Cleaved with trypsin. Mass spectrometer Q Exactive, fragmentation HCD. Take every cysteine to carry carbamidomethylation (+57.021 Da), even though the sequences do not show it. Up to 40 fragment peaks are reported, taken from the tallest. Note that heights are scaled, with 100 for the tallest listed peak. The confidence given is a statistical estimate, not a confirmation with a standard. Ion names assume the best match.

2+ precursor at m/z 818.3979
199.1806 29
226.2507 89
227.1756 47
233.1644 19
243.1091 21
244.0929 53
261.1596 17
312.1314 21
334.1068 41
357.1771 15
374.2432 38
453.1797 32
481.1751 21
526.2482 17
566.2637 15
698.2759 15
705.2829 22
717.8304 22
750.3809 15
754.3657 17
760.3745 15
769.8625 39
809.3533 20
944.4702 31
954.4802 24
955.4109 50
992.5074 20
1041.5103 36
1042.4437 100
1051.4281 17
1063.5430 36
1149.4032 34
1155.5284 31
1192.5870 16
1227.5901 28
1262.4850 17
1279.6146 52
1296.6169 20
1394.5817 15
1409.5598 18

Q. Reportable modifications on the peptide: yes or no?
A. No, there is none to report.

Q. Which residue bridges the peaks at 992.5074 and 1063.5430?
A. Taking the difference yields 71.0356, in agreement with alanine (A), residue mass 71.0371.

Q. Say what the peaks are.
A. 374.2432 is y3 +QVK; 750.3809 is y6 +NDF; 992.5074 is y8 +EL; 1063.5430 is y9 +A; 1192.5870 is y10 +E; 1279.6146 is y11 +S; 244.0929 is b3 +DGA; 357.1771 is b4 +L

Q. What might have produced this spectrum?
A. DGALSEAELNDFQVK (99%)

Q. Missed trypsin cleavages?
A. Count: 0.

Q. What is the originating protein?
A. Mitochondrial Rho GTPase 1 (MIRO1, Q8RXF8), residues 215 to 229 (not unique: other genes encoding it, 2).